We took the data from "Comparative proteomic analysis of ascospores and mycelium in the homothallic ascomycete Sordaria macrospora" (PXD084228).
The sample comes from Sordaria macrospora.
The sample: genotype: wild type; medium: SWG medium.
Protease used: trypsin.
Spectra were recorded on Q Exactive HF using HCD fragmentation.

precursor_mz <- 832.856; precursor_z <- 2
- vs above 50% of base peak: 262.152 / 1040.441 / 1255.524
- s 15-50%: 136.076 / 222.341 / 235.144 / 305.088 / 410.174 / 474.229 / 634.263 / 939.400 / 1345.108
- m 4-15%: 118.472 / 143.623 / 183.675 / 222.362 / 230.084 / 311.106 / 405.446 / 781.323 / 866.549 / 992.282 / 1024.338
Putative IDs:
#1 VYM[Oxidation]SQTGTFC[Carbamidomethyl]PDSR (confidence 99%)
Modifications: oxidation on M3 and carbamidomethylation on C10
Elemental formula: C69H105N19O25S2
Intensity explained: 72%
Bond coverage: 7 of 13
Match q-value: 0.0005
Protein: FAD-binding PCMH-type domain-containing protein (SMACR_07193, A0A8S8ZNW0)
Location: 355-368
Precursor neutral mass: 1663.697 Da
Residues whose order the peaks leave open: V1-M3, S4-Q5, G7-T8, P11-D12, S13-R14
Identified fragments: imm(Y) 136.08; a2 235.14; y2 262.15; int. YM[Oxidation] 311.11; b3 410.17; y4 474.23; y5 634.26; y6 781.32; y8 939.40; y9 1040.44; y11 1255.52